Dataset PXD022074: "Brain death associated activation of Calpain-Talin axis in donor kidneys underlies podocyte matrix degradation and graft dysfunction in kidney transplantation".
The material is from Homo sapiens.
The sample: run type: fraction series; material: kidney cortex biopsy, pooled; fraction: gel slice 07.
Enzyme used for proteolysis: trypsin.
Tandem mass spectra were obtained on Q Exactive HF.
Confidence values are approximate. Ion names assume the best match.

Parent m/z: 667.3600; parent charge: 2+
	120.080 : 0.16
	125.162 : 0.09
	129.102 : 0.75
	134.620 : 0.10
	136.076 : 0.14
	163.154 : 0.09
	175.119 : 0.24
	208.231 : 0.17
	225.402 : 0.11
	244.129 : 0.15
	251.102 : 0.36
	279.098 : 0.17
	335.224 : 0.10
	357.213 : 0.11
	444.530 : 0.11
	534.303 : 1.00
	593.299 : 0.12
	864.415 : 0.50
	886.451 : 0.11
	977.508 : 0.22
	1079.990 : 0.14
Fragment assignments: 175.12 y1 +R, 534.30 y4 +PYV, 864.42 y8, 977.51 y9 +L, 244.13 b2 +KD, 357.21 b3 +I, 136.08 imm Y
Possible peptides: {"KDILGASDPYVR": "90%"}
PTMs: none | Molecular formula: C59H96N16O19 | Monoisotopic mass: 1332.7038 Da | Precursor mass error: +1.3 ppm | Source protein: Isoform 4 of E3 ubiquitin-protein ligase NEDD4 (NEDD4, P46934-4) | Location: 34-45 | Protein's organism: Homo sapiens | Residues whose order the peaks leave open: K1-D2, G5-D8, P9-V11